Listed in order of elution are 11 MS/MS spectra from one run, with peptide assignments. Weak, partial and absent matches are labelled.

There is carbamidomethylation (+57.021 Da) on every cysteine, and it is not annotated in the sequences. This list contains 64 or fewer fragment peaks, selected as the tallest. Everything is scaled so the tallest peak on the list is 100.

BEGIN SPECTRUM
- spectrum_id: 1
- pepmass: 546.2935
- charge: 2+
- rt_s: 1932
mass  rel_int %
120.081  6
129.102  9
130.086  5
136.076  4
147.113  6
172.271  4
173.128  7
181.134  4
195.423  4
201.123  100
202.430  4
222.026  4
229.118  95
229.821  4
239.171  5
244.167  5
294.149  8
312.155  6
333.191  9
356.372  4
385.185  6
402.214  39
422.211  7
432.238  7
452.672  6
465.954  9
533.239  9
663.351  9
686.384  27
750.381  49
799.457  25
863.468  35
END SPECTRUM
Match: VEISLQQM(ox)K
Estimated confidence: very strong, 99%
Also possible: none found
Calculated monoisotopic mass: 1090.5692 Da | Stretches of unproven order: V1-E2, L5-Q6
Peak identities:
147.11	y1
294.15	y2
422.21	y3
663.35	y5
750.38	y6
863.47	y7
432.24	y7++
229.12	b2
129.10	y1-H2O
130.09	y1-NH3
533.24	y4-NH3
686.38	y6-CH4SO
201.12	a2

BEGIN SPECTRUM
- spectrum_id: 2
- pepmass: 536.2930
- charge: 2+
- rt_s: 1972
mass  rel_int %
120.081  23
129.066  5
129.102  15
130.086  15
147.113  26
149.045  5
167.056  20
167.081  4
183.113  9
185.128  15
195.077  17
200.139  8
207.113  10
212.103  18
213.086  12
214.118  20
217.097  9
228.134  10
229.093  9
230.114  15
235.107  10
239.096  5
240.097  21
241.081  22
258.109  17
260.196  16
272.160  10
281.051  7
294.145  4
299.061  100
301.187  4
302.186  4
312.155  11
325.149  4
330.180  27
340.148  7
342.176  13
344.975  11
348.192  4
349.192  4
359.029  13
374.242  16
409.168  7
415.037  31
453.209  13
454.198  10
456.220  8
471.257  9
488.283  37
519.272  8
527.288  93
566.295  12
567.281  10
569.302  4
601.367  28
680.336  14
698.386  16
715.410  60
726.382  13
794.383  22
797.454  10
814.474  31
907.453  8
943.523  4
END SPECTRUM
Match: QEVNLNNIK
Estimated confidence: very strong, 99%
Also possible: none found
Calculated monoisotopic mass: 1070.5720 Da | Stretches of unproven order: none
Peak identities:
147.11	y1
260.20	y2
374.24	y3
488.28	y4
601.37	y5
301.19	y5++
715.41	y6
814.47	y7
943.52	y8
258.11	b2
129.10	y1-H2O
130.09	y1-NH3
471.26	y4-NH3
698.39	y6-NH3
797.45	y7-NH3
240.10	b2-H2O
241.08	b2-NH3
340.15	b3-NH3
453.21	b4-H2O
454.20	b4-NH3
566.30	b5-H2O
567.28	b5-NH3
680.34	b6-H2O
794.38	b7-H2O
230.11	a2
527.29	p-H2O++
200.14	internal-NL-CO
214.12	internal-VN
228.13	internal-NL
229.09	internal-NN
342.18	internal-NLN
456.22	internal-NLNN

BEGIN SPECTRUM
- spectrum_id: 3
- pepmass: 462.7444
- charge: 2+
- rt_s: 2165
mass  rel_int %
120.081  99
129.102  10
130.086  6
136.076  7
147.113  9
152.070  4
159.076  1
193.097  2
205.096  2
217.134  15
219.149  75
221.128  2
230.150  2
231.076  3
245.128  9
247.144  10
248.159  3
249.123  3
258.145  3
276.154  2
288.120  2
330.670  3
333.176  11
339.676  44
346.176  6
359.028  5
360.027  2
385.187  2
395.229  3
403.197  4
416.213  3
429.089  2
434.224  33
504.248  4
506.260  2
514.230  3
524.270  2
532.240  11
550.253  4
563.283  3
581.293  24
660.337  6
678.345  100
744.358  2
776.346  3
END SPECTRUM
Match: FVPFTGEK
Estimated confidence: very strong, 99%
Also possible: none found
Calculated monoisotopic mass: 923.4753 Da | Stretches of unproven order: F1-V2
Peak identities:
147.11	y1
276.15	y2
333.18	y3
434.22	y4
581.29	y5
678.35	y6
339.68	y6++
247.14	b2
129.10	y1-H2O
130.09	y1-NH3
258.15	y2-H2O
416.21	y4-H2O
563.28	y5-H2O
660.34	y6-H2O
330.67	y6-H2O++
219.15	a2
159.08	internal-TG
217.13	internal-PF-CO
221.13	internal-FT-CO
245.13	internal-PF
249.12	internal-FT
288.12	internal-TGE
346.18	internal-PFT
403.20	internal-PFTG
532.24	internal-PFTGE
120.08	immonium F

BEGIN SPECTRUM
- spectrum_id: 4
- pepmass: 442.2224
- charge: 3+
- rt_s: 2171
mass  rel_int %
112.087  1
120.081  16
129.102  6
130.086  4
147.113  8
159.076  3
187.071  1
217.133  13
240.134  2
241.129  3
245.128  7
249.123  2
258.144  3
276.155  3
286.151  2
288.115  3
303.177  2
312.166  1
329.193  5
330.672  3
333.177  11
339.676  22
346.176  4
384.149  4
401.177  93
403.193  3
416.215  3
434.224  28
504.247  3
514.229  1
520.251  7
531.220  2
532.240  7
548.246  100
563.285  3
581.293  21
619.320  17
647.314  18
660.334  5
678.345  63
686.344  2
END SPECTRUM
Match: REDFVPFTGEK
Estimated confidence: very strong, 99%
Also possible: none found
Calculated monoisotopic mass: 1323.6459 Da | Stretches of unproven order: R1-E2
Peak identities:
147.11	y1
276.16	y2
333.18	y3
434.22	y4
581.29	y5
678.35	y6
339.68	y6++
286.15	b2
401.18	b3
548.25	b4
647.31	b5
129.10	y1-H2O
130.09	y1-NH3
258.14	y2-H2O
416.22	y4-H2O
563.29	y5-H2O
660.33	y6-H2O
330.67	y6-H2O++
384.15	b3-NH3
531.22	b4-NH3
520.25	a4
619.32	a5
159.08	internal-TG
187.07	internal-GE
217.13	internal-PF-CO
245.13	internal-PF
249.12	internal-FT
346.18	internal-PFT
532.24	internal-PFTGE
112.09	immonium R-NH3
120.08	immonium F

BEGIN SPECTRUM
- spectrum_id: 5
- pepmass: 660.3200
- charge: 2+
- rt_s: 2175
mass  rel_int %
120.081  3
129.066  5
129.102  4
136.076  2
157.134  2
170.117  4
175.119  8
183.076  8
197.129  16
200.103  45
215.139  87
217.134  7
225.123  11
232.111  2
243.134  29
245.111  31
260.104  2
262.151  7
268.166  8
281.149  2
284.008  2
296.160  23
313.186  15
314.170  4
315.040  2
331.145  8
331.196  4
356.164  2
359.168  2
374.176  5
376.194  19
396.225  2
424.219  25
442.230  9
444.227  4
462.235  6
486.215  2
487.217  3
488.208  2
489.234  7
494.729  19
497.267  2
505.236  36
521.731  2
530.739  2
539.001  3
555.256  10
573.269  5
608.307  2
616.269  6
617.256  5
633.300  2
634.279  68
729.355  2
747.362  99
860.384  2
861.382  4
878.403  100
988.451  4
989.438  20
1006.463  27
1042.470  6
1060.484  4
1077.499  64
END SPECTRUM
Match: EIAQMLEENSR
Estimated confidence: very strong, 99%
Also possible: none found
Calculated monoisotopic mass: 1318.6187 Da | Stretches of unproven order: E1-I2
Peak identities:
175.12	y1
262.15	y2
376.19	y3
505.24	y4
634.28	y5
747.36	y6
878.40	y7
1006.46	y8
1077.50	y9
243.13	b2
314.17	b3
442.23	b4
573.27	b5
359.17	y3-NH3
488.21	y4-NH3
616.27	y5-H2O
617.26	y5-NH3
729.36	y6-H2O
861.38	y7-NH3
988.45	y8-H2O
989.44	y8-NH3
494.73	y8-H2O++
530.74	y9-NH3++
225.12	b2-H2O
296.16	b3-H2O
424.22	b4-H2O
555.26	b5-H2O
215.14	a2
200.10	internal-AQ
232.11	internal-QM-CO
260.10	internal-QM
313.19	internal-IAQ
331.15	internal-AQM
356.16	internal-MLE-H2O
374.18	internal-MLE
444.23	internal-IAQM

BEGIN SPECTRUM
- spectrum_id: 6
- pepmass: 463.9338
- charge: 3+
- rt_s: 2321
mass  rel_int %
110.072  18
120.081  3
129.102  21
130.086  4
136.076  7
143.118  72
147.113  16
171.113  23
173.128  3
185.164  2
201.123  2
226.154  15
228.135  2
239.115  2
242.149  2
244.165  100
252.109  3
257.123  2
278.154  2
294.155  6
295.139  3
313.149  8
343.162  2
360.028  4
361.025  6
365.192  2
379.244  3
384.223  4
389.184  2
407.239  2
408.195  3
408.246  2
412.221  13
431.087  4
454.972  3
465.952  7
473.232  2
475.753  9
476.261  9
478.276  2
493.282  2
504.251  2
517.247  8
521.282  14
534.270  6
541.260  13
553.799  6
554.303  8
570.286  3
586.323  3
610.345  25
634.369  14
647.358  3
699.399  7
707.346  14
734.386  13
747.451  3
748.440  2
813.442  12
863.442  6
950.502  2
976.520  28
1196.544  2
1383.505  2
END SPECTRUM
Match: AVLGVHNLLNN(deam)PK
Estimated confidence: moderate, 80%
Also possible: AVLGVHNLLN(deam)NPK (very weak, 15%)
Peak identities (best match):
147.11	y1
244.17	y2
473.23	y4
586.32	y5
699.40	y6
813.44	y7
950.50	y8
475.75	y8++
553.80	y10++
610.35	y11++
171.11	b2
129.10	y1-H2O
130.09	y1-NH3
226.15	y2-H2O
143.12	a2
228.14	internal-NL
252.11	internal-HN
294.16	internal-GVH
343.16	internal-LNN(deam)
365.19	internal-HNL
407.24	internal-LGVH
408.20	internal-GVHN
478.28	internal-HNLL
110.07	immonium H
554.30	y10++ 13C

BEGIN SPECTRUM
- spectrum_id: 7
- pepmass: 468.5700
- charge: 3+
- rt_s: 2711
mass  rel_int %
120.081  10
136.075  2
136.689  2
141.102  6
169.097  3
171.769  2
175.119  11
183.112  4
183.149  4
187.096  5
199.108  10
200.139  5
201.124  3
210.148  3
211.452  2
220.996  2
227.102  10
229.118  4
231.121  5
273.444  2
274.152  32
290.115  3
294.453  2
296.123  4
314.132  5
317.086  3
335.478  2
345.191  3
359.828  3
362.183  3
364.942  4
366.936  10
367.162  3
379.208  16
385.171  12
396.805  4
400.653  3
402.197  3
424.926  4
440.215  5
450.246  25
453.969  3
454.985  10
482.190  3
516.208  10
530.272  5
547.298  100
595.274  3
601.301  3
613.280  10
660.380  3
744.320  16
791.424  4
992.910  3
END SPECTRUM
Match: LDPESAMLPAGFR
Estimated confidence: very strong, 99%
Also possible: none found
Calculated monoisotopic mass: 1402.6915 Da | Stretches of unproven order: L1-D2, P3-A6, G11-F12
Peak identities:
175.12	y1
379.21	y3
450.25	y4
547.30	y5
274.15	y5++
660.38	y6
791.42	y7
229.12	b2
613.28	b6
744.32	b7
362.18	y3-NH3
530.27	y5-NH3
595.27	b6-H2O
201.12	a2
141.10	internal-PA-CO
169.10	internal-PA
199.11	internal-PE-CO
227.10	internal-PE
290.12	internal-SAM
296.12	internal-PES-H2O
314.13	internal-PES
385.17	internal-PESA
516.21	internal-PESAM
120.08	immonium F

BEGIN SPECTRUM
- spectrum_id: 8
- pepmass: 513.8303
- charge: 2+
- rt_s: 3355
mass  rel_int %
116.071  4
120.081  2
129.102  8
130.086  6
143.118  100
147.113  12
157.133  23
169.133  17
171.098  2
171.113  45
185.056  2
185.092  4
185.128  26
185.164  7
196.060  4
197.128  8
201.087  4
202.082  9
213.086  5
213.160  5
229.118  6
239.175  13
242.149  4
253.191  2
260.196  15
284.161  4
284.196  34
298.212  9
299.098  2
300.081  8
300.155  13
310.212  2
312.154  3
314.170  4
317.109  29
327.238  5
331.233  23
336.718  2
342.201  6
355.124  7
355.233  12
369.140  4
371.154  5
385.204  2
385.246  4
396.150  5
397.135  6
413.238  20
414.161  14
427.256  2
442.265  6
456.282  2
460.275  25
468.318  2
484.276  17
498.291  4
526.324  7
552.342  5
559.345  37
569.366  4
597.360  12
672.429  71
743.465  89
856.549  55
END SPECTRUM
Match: GILALVEALK
Estimated confidence: very strong, 99%
Also possible: none found
Calculated monoisotopic mass: 1025.6485 Da | Stretches of unproven order: G1-I2
Peak identities:
147.11	y1
260.20	y2
331.23	y3
460.28	y4
559.35	y5
672.43	y6
336.72	y6++
743.47	y7
856.55	y8
171.11	b2
284.20	b3
355.23	b4
468.32	b5
129.10	y1-H2O
130.09	y1-NH3
442.27	y4-H2O
143.12	a2
327.24	a4
157.13	internal-LA-CO
185.13	internal-LA
185.16	internal-LV-CO
201.09	internal-EA
213.16	internal-LV
229.12	internal-VE
298.21	internal-ILA
300.16	internal-VEA
314.17	internal-EAL
342.20	internal-LVE
413.24	internal-ALVE

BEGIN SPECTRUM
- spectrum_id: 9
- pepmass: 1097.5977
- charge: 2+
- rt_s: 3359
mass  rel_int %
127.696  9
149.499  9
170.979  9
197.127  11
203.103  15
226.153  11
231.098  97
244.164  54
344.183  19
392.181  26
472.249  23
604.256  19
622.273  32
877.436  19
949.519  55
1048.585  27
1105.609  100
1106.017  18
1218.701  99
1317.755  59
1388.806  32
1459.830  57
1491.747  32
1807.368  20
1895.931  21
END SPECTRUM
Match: TELYDLAAVLGVHNLLNNPK
Estimated confidence: very strong, 99%
Also possible: none found
Calculated monoisotopic mass: 2193.1794 Da | Stretches of unproven order: T1-E2, Y4-D5, H13-L16, P19-K20
Peak identities:
244.16	y2
472.25	y4
949.52	y8
1048.59	y9
1105.61	y10
1218.70	y11
1317.76	y12
1388.81	y13
1459.83	y14
231.10	b2
344.18	b3
622.27	b5
877.44	b8
226.15	y2-H2O
604.26	b5-H2O
203.10	a2
392.18	internal-LYD

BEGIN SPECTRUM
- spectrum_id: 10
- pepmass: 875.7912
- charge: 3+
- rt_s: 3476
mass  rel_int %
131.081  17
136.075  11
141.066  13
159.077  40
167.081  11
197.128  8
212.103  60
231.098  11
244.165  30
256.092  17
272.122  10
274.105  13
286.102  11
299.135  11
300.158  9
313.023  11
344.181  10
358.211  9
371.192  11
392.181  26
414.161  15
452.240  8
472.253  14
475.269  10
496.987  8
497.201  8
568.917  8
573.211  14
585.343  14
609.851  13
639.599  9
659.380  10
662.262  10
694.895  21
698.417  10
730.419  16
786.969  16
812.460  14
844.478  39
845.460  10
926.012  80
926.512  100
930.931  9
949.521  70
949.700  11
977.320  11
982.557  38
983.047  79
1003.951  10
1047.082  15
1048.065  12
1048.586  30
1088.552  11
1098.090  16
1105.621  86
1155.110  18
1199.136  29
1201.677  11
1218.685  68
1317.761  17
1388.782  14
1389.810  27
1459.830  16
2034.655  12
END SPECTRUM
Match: ASASDTELYDLAAVLGVHNLLNNPK
Estimated confidence: very strong, 99%
Also possible: none found
Calculated monoisotopic mass: 2624.3446 Da | Stretches of unproven order: A1-S2, A3-S4, D5-T6, P24-K25
Peak identities:
244.17	y2
358.21	y3
472.25	y4
585.34	y5
698.42	y6
812.46	y7
949.52	y8
475.27	y8++
1048.59	y9
1105.62	y10
1218.69	y11
609.85	y11++
1317.76	y12
659.38	y12++
1388.78	y13
694.90	y13++
1459.83	y14
730.42	y14++
786.97	y15++
844.48	y16++
926.01	y17++
982.56	y18++
1047.08	y19++
1155.11	y21++
159.08	b2
662.26	b7
1201.68	y11-NH3
141.07	b2-H2O
212.10	b3-H2O
299.14	b4-H2O
414.16	b5-H2O
131.08	a2
231.10	internal-TE
256.09	internal-ASD-H2O
274.11	internal-ASD
300.16	internal-DLA
344.18	internal-TEL
371.19	internal-DLAA
392.18	internal-LYD
136.08	immonium Y
926.51	y17++ 13C

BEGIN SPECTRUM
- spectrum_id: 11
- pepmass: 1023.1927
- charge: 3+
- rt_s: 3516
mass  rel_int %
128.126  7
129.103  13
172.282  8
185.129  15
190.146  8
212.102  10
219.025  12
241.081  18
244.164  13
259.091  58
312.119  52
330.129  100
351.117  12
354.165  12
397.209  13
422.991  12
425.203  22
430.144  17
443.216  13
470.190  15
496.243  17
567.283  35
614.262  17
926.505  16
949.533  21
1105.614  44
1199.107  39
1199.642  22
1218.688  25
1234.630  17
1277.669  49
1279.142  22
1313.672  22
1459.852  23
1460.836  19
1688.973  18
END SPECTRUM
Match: EEALASASDTELYDLAAVLGVHNLLNNPK
Estimated confidence: strong, 90%
Also possible: none found
Calculated monoisotopic mass: 3066.5510 Da | Stretches of unproven order: S6-L15, A16-V18, G20-V21, H22-N27, P28-K29
Peak identities:
244.16	y2
949.53	y8
1105.61	y10
1218.69	y11
1459.85	y14
1277.67	y24++
259.09	b2
330.13	b3
443.22	b4
129.10	y1-H2O
241.08	b2-H2O
312.12	b3-H2O
425.20	b4-H2O
496.24	b5-H2O
185.13	internal-AL
212.10	internal-NP

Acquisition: The material is from Homo sapiens. Ion dissociation was performed by HCD.